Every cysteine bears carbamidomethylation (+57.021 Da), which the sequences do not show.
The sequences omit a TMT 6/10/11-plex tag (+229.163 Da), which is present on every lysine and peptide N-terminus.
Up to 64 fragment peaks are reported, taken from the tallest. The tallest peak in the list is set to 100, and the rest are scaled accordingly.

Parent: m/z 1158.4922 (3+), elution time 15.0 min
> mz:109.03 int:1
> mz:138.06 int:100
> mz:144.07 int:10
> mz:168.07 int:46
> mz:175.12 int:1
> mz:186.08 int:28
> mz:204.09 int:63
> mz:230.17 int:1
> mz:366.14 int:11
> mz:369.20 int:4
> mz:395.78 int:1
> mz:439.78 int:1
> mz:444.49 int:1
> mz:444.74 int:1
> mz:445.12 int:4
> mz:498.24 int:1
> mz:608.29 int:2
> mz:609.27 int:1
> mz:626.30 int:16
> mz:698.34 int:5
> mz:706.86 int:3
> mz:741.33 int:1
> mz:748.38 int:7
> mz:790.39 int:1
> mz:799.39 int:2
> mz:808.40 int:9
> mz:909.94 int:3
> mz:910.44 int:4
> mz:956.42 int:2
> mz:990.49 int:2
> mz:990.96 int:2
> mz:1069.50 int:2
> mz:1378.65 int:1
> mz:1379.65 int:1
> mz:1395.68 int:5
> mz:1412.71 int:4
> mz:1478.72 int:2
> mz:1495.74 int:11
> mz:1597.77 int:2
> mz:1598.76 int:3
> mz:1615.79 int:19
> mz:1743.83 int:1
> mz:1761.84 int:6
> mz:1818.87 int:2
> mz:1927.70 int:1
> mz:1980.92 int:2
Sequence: NLSQDQEHGR carrying about 2061 Da of N-glycan of unsettled composition
Reliability: 0.90
Precursor neutral mass: 3472.455 Da
Peak identities: 138.06 = HexNAc fragment, 144.07 = HexNAc fragment, 168.07 = HexNAc-2H2O, 175.12 = y1, 186.08 = HexNAc-H2O, 204.09 = HexNAc, 230.17 = cleaved tag, 366.14 = HexHexNAc, 369.20 = y3, 498.24 = y4, 608.29 = y5-H2O, 609.27 = y5-NH3, 626.30 = y5, 706.86 = Y0 2+, 741.33 = y6, 808.40 = Y1 2+, 909.94 = Y2 2+, 910.44 = Y2 2+ M+1, 956.42 = y8, 990.96 = Y3 2+, 1069.50 = y9, 1412.71 = Y0, 1615.79 = Y1, 1761.84 = Y1+Fuc, 1818.87 = Y2, 1980.92 = Y3

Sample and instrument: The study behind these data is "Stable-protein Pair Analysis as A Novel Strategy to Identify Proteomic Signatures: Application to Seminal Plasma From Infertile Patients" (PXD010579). The analysed material came from Homo sapiens. Experimental condition: material: seminal plasma. Enzymatic digestion was performed using trypsin. Which instrument and fragmentation? LTQ Orbitrap Velos and HCD.